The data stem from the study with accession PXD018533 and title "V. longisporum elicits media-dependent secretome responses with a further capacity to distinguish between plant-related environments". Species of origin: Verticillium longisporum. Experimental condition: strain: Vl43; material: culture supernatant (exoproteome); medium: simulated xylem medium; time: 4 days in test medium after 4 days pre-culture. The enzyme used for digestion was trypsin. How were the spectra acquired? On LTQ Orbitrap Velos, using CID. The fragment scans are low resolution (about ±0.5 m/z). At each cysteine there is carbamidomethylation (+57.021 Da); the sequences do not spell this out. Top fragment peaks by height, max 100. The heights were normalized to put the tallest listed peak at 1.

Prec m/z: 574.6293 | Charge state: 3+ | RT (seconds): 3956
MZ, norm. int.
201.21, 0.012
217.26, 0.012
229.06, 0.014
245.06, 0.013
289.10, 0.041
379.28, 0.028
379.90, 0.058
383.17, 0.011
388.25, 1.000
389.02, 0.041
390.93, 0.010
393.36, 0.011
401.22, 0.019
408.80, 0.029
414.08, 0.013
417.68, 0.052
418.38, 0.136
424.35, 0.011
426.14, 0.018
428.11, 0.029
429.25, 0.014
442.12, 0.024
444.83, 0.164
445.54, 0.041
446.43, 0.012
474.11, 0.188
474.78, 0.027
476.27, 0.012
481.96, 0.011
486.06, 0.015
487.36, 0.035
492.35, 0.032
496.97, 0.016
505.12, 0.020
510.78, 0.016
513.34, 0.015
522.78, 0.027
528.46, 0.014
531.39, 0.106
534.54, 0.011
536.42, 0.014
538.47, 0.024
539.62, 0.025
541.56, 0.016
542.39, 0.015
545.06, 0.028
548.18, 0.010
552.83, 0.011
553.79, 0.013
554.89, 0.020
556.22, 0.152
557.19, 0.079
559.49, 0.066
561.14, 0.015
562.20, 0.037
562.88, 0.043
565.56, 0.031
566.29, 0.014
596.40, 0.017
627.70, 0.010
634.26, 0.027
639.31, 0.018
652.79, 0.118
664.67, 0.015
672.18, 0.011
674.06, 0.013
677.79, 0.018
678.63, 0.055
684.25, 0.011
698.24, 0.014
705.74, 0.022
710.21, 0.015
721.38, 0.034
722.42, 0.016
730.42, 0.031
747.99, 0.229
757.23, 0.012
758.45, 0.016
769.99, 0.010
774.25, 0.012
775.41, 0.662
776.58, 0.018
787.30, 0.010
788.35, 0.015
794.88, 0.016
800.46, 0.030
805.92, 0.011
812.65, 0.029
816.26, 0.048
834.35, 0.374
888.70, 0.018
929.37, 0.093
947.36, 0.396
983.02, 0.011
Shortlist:
  FDLEESLLPFLENR [99%]
Modifications: none
Elemental formula: C79H120N18O25
Calculated monoisotopic mass: 1720.8672 Da
Error: -0.7 ppm
Intensity explained: 65%
Bond coverage: 10 of 13
Residues whose order the peaks leave open: F1-D2, L3-E4, N13-R14
Marked peaks: y2 (289.10), y3 (418.38), y4 (531.39), y6 (775.41), y6++ (388.25), y7++ (444.83), y9++ (545.06), y12++ (730.42), b4 (505.12), b5 (634.26), b6 (721.38), b7 (834.35), b8 (947.36), b8++ (474.11), b9++ (522.78), b11++ (652.79), b7-H2O++ (408.80), b8-H2O (929.37), b6 13C (722.42), y6 13C (776.58)